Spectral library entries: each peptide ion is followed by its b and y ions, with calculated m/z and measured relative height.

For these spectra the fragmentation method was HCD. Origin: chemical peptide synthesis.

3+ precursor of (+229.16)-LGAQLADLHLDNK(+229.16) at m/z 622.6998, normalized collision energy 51
599.371 → 999 "b4"
471.313 → 689 "b3"
898.520 → 509 "b7"
400.276 → 420 "b2"
490.319 → 420 "y2"
343.254 → 290 "b1"
605.346 → 260 "y3"
712.456 → 220 "b5"
376.276 → 180 "y1"
718.430 → 170 "y4"
783.493 → 110 "b6"
855.489 → 20 "y5"
1011.604 → 20 "b8"

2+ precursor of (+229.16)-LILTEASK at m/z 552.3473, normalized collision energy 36
799.513 → 999 "b5"
234.145 → 599 "y2"
569.422 → 589 "b3"
670.470 → 509 "b4"
870.550 → 509 "b6"
456.338 → 480 "b2"
147.113 → 430 "y1"
305.182 → 320 "y3"
343.254 → 280 "b1"
957.582 → 170 "b7"
434.225 → 50 "y4"
535.272 → 50 "y5"
648.356 → 40 "y6"
761.440 → 40 "y7"

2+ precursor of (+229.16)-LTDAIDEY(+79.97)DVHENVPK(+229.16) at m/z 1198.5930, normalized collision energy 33
473.328 → 999 "y2"
559.329 → 350 "b3"
858.477 → 260 "b6"
743.450 → 160 "b5"
1345.576 → 140 "b9"
343.254 → 120 "b1"
630.366 → 120 "b4"
686.440 → 120 "y4"
952.541 → 120 "y6"
1051.610 → 110 "y7"
572.397 → 90 "y3"
815.482 → 90 "y5"
376.276 → 80 "y1"
912.898 → 80 "b13^2"
1923.857 → 80 "b14"
1444.645 → 70 "b10"
444.302 → 60 "b2"
962.432 → 60 "b14^2"
987.520 → 60 "b7"
1824.789 → 60 "b13"
1653.736 → 50 "y11"
1837.857 → 50 "y13"
1538.709 → 40 "y10"
1581.703 → 40 "b11"
791.355 → 30 "b11^2"
855.877 → 30 "b12^2"
1710.746 → 30 "b12"
1027.469 → 20 "y15^2"
1230.549 → 20 "b8"
1409.666 → 20 "y9"

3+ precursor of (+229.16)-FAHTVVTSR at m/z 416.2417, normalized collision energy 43
448.276 → 999 "b2"
377.239 → 769 "b1"
462.267 → 300 "y4"
175.119 → 290 "y1"
293.171 → 170 "b3^2"
363.199 → 160 "y3"
561.336 → 140 "y5"
343.695 → 80 "b4^2"
585.335 → 80 "b3"
662.383 → 70 "y6"
262.151 → 60 "y2"

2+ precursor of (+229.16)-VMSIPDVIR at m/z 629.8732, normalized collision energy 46
175.119 → 999 "y1"
547.311 → 839 "b3"
387.271 → 669 "y3"
329.239 → 539 "b1"
460.279 → 460 "b2"
660.395 → 240 "b4"
872.475 → 210 "b6"
599.351 → 140 "y5"
288.203 → 110 "y2"
930.508 → 50 "y8"
799.467 → 40 "y7"
502.298 → 30 "y4"
712.435 → 30 "y6"

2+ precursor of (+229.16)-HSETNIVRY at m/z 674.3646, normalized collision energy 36
798.394 → 999 "b5"
981.500 → 899 "y8"
911.478 → 490 "b6"
399.701 → 470 "b5^2"
367.229 → 410 "b1"
765.425 → 320 "y6"
583.828 → 310 "b8^2"
1010.547 → 270 "b7"
583.304 → 240 "b3"
894.468 → 180 "y7"
456.243 → 170 "b6^2"
684.351 → 160 "b4"
338.182 → 130 "y2"
454.261 → 120 "b2"
342.679 → 100 "b4^2"
664.378 → 80 "y5"
182.081 → 70 "y1"
437.251 → 60 "y3"
550.335 → 50 "y4"
505.777 → 40 "b7^2"